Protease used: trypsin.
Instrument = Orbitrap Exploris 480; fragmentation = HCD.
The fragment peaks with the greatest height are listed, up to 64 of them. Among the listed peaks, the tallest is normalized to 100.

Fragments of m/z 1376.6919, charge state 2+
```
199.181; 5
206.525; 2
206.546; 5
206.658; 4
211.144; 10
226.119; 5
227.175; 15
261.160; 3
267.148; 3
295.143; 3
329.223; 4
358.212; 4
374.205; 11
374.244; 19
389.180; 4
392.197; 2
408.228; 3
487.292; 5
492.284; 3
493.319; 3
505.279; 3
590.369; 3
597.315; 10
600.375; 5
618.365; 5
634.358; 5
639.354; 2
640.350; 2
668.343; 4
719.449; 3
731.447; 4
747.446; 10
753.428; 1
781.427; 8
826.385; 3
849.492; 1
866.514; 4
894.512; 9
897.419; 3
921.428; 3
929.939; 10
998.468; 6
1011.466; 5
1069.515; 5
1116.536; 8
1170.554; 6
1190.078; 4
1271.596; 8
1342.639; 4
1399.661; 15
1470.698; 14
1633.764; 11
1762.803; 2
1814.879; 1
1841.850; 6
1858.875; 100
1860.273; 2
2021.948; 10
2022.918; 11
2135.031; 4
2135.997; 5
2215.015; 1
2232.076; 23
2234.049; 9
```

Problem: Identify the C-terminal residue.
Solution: Residue: arginine (R).

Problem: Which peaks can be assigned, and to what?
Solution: [(597.315, "y4"), (826.385, "y6 +ND"), (897.419, "y7 +A"), (998.468, "y8 +T"), (1069.515, "y9 +A"), (1170.554, "y10 +T"), (1271.596, "y11 +T"), (1342.639, "y12 +A"), (1399.661, "y13 +G"), (1470.698, "y14 +A"), (1633.764, "y15 +Y"), (1858.875, "y17 +PQ"), (929.939, "y17++"), (2021.948, "y18 +Y"), (1011.466, "y18++"), (2135.031, "y19 +L"), (2232.076, "y20 +P"), (1116.536, "y20++"), (1190.078, "y21++ +F"), (227.175, "b2 +IL"), (374.244, "b3 +F"), (618.365, "b5 +FP"), (731.447, "b6 +L"), (894.512, "b7 +Y"), (1841.850, "y17-NH3"), (921.428, "y17-NH3++"), (199.181, "a2"), (590.369, "a5"), (866.514, "a7"), (211.144, "int. PL"), (226.119, "int. PQ"), (261.160, "int. LF"), (267.148, "int. FF-CO"), (295.143, "int. FF"), (358.212, "int. FPL"), (374.205, "int. PLY"), (389.180, "int. YPQ"), (392.197, "int. FFP"), (408.228, "int. LFF"), (505.279, "int. LFFP")]

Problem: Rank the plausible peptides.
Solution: ILFFPLYPQYAGATTATANDQFFR
Match probability: 99%

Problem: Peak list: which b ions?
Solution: b2, b3, b5, b6 and b7.

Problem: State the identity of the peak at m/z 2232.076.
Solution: Peak m/z 2232.076 -> y20: the last 20 residues (PLYPQYAGATTATANDQFFR), charge 1+.

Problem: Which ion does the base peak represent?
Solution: The signal at m/z 1858.875 corresponds to y17, namely the last 17 residues (PQYAGATTATANDQFFR), charge 1+.